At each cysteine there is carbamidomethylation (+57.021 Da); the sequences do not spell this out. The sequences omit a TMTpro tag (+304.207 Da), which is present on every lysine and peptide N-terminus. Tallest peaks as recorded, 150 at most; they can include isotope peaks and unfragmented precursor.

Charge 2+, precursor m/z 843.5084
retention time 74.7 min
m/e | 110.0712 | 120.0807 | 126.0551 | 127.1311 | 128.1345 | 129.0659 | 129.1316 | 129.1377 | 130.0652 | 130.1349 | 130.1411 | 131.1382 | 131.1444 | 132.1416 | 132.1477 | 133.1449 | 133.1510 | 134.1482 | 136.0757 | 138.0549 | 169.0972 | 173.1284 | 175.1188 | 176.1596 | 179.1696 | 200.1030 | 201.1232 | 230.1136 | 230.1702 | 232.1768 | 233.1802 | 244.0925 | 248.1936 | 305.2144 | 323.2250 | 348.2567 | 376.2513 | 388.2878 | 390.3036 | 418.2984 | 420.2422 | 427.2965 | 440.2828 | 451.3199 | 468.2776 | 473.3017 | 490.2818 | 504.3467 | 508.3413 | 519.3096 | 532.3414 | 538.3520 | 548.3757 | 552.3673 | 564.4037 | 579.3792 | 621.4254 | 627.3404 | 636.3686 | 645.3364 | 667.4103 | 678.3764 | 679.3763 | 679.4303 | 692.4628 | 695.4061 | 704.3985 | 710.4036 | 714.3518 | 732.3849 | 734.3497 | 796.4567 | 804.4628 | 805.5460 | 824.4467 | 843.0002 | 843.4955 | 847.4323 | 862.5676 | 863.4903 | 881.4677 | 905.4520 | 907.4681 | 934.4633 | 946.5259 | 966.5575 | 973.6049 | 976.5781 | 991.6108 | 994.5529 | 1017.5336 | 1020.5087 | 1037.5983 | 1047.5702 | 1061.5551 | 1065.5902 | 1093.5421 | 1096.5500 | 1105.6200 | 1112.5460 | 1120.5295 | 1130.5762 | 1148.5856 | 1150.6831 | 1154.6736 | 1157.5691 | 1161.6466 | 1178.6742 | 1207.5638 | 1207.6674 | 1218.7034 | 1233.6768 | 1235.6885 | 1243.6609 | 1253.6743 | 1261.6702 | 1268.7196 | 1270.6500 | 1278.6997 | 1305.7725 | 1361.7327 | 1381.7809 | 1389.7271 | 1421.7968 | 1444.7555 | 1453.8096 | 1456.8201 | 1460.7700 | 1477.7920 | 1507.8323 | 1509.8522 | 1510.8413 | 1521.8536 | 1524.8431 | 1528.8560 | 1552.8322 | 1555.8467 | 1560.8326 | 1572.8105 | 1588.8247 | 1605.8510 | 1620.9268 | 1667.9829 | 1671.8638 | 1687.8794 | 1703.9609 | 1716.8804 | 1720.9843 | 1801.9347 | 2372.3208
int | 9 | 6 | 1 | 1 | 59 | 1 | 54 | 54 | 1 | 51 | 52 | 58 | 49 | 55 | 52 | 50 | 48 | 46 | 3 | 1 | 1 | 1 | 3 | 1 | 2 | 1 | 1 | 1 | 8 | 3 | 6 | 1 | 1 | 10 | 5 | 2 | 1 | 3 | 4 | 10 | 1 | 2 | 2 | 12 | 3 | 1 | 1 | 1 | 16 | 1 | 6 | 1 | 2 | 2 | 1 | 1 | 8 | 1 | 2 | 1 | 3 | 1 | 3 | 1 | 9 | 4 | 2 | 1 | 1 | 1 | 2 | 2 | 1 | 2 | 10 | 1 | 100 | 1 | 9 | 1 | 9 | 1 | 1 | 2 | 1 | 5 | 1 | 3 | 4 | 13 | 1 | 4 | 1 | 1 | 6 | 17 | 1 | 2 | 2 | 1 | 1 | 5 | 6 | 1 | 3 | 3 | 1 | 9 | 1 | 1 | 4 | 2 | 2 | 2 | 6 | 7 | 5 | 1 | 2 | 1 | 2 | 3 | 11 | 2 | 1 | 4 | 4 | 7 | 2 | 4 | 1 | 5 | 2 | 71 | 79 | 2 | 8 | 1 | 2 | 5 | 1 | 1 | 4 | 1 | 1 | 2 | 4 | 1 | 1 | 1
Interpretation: LNYEGLAIGK
Match confidence: 99%
Elemental formula: C65[13C]14H130N14[15N]4O21 | Precursor error: +0.8 ppm | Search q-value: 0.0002 | Precursor neutral mass: 1685.002 Da
Peak annotations:
127.1311: reporter
128.1345: reporter
129.1316: reporter
129.1377: reporter
130.1349: reporter
130.1411: reporter
131.1382: reporter
131.1444: reporter
132.1416: reporter
132.1477: reporter
133.1449: reporter
133.1510: reporter
134.1482: reporter
136.0757: immonium Y
305.2144: intact tag
390.3036: a1+
418.2984: b1+
451.3199: y1+
504.3467: a2+
508.3413: y2+
532.3414: b2+
621.4254: y3+
667.4103: a3+
678.3764: b3-NH3+
692.4628: y4+
695.4061: b3+
796.4567: a4+
805.5460: y5+
824.4467: b4+
862.5676: y6+
881.4677: b5+
966.5575: a6+
973.6049: y7-H2O+
991.6108: y7+
994.5529: b6+
1037.5983: a7+
1047.5702: b7-H2O+
1065.5902: b7+
1150.6831: a8+
1154.6736: y8+
1161.6466: b8-NH3+
1178.6742: b8+
1235.6885: b9+
1268.7196: y9+

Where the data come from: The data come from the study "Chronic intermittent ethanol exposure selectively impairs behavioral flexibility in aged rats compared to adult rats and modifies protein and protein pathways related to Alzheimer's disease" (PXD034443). The sample is from Rattus norvegicus. Proteins were cut into peptides with trypsin. Spectra were acquired on Q Exactive HF.